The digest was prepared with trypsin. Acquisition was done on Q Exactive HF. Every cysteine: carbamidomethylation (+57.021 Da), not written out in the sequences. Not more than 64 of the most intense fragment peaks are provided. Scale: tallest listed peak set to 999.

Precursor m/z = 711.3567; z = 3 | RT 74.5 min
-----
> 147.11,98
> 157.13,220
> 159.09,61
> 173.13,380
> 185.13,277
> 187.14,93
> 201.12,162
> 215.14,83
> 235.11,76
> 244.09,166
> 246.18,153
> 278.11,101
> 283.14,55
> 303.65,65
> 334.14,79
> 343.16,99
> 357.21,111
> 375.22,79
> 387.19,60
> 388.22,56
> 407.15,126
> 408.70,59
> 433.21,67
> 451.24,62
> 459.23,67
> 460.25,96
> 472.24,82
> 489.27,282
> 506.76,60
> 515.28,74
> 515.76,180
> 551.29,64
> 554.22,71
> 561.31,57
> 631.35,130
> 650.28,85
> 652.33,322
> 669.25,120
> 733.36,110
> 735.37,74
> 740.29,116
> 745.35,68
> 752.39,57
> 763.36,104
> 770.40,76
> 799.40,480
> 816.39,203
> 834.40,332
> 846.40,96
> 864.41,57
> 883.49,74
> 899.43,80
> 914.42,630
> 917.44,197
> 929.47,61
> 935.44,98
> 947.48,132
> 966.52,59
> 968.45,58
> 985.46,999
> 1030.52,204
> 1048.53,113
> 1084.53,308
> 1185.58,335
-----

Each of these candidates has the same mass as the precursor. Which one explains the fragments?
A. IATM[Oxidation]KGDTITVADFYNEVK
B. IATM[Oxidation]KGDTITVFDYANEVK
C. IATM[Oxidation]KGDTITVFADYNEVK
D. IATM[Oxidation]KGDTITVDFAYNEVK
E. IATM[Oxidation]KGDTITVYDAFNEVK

A fits best.

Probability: 99%
Matched peaks:
147.11 → y1+
157.13 → a2+
173.13 → int. TV-CO
185.13 → b2+
187.14 → int. TI-CO
201.12 → int. TV
215.14 → int. TI
244.09 → int. NE
246.18 → y2+
278.11 → int. YN
334.14 → int. ADF
343.16 → int. NEV
357.21 → y3-H2O+
375.22 → y3+
387.19 → int. GDTI
407.15 → int. YNE
408.70 → b8-H2O++
433.21 → b4+
472.24 → y4-NH3+
489.27 → y4+
515.76 → b10-H2O++
554.22 → int. FYNE
561.31 → b5+
652.33 → y5+
733.36 → b7+
770.40 → b8-CH4SO+
799.40 → y6+
816.39 → b8-H2O+
834.40 → b8+
883.49 → b9-CH4SO+
914.42 → y7+
929.47 → b9-H2O+
947.48 → b9+
985.46 → y8+
1030.52 → b10-H2O+
1048.53 → b10+
1084.53 → y9+
1185.58 → y10+